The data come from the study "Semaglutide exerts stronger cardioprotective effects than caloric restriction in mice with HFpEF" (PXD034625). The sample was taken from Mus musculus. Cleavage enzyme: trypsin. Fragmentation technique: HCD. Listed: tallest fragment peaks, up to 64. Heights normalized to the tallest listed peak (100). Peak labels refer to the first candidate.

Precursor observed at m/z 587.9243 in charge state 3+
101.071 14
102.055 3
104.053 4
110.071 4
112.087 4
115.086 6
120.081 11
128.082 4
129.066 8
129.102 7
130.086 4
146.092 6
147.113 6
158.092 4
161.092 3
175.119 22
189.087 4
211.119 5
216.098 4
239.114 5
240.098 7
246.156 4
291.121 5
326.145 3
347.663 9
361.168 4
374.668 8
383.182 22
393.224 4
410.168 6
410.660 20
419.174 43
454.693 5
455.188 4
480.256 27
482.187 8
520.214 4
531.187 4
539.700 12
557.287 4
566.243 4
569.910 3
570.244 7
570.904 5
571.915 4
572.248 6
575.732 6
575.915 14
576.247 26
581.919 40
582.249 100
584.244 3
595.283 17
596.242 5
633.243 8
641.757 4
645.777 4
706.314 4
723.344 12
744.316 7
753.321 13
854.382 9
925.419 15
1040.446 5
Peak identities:
- 101.071: a1
- 104.053: imm. M
- 112.087: imm. R-NH3
- 120.081: imm. F
- 158.092: y1-NH3
- 175.119: y1
- 216.098: int(QS)
- 239.114: b2-H2O
- 240.098: b2-NH3
- 246.156: y2
- 326.145: b3-H2O
- 393.224: y3
- 455.188: b4-NH3
- 480.256: y4
- 531.187: y9-NH3^2+
- 539.700: y9^2+
- 581.919: p-H2O^3+
- 582.249: p-NH3^3+
- 595.283: y5
- 596.242: y10^2+
- 645.777: y11^2+
- 706.314: y6-NH3
- 723.344: y6
- 744.316: y13-H2O^2+
- 753.321: y13^2+
- 854.382: y7
- 925.419: y8
Ranked matches:
1) QQSQVLDAMQDSFAR and a calcium ion in place of two protons (+37.947 Da), position not fixed by the fragments | 90%
Source protein: Clusterin (Clu, Q06890) | Species: Mus musculus